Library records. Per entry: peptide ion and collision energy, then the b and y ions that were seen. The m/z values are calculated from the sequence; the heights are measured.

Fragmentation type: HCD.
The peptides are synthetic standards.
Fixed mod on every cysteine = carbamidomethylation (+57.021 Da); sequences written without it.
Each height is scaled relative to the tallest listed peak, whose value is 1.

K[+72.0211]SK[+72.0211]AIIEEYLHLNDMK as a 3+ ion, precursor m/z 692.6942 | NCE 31
  147.11:0.76 [y1]
  254.12:0.01 [y4 2+]
  278.15:1.00 [y2]
  288.16:0.38 [b2]
  336.70:0.01 [b5 2+]
  379.19:0.17 [y6 2+]
  393.18:0.07 [y3]
  435.73:0.02 [y7 2+]
  457.76:0.06 [b7 2+]
  488.27:0.36 [b3]
  507.22:0.20 [y4]
  517.26:0.06 [y8 2+]
  559.31:0.35 [b4]
  581.78:0.06 [y9 2+]
  603.82:0.01 [b9 2+]
  620.31:0.31 [y5]
  646.30:0.08 [y10 2+]
  660.36:0.01 [b10 2+]
  672.39:0.32 [b5]
  702.85:0.14 [y11 2+]
  728.89:0.04 [b11 2+]
  757.37:0.58 [y6]
  759.39:0.17 [y12 2+]
  785.48:0.08 [b6]
  794.91:0.12 [y13 2+]
  870.45:0.30 [y7]
  894.96:0.12 [y14 2+]
  899.96:0.06 [b14 2+]
  914.52:0.03 [b7]
  938.48:0.05 [y15 2+]
  965.48:0.02 [b15 2+]
  1033.51:0.19 [y8]
  1043.56:0.04 [b8]
  1162.56:0.14 [y9]
  1206.63:0.01 [b9]
  1291.60:0.25 [y10]
  1404.68:0.15 [y11]
  1456.77:0.01 [b11]
  1517.77:0.03 [y12]
  1588.80:0.05 [y13]

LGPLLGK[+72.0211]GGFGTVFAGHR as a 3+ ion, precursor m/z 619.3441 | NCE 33
  171.11:0.05 [b2]
  175.12:0.35 [y1]
  220.62:0.03 [y4 2+]
  268.17:0.31 [b3]
  294.16:0.16 [y5 2+]
  343.69:0.05 [y6 2+]
  369.20:0.39 [y3]
  381.25:0.14 [b4]
  440.24:0.48 [y4]
  494.33:0.10 [b5]
  551.36:0.06 [b6]
  553.28:0.09 [y11 2+]
  587.30:1.00 [y5]
  653.34:0.06 [y12 2+]
  681.85:0.17 [y13 2+]
  686.37:0.36 [y6]
  738.39:0.14 [y14 2+]
  751.47:0.05 [b7]
  787.42:0.10 [y7]
  843.46:0.06 [y16 2+]
  844.44:0.37 [y8]
  865.51:0.06 [b9]
  991.51:0.10 [y9]
  1048.53:0.19 [y10]
  1105.55:0.48 [y11]
  1170.65:0.03 [b12]
  1362.69:0.08 [y13]

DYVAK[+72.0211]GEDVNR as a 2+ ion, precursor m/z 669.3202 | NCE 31
  175.12:0.10 [y1]
  279.10:0.88 [b2]
  289.16:0.10 [y2]
  316.65:0.01 [y5 2+]
  378.17:0.40 [b3]
  388.23:0.19 [y3]
  445.22:0.14 [y7 2+]
  449.20:0.10 [b4]
  480.74:0.06 [y8 2+]
  503.26:0.13 [y4]
  525.24:0.01 [b9 2+]
  530.28:0.03 [y9 2+]
  611.81:0.01 [y10 2+]
  632.30:0.10 [y5]
  649.32:0.03 [b5]
  689.32:1.00 [y6]
  706.34:0.01 [b6]
  835.38:0.01 [b7]
  889.44:0.46 [y7]
  950.41:0.01 [b8]
  960.47:0.79 [y8]
  1049.48:0.01 [b9]
  1059.54:0.18 [y9]
  1163.52:0.01 [b10]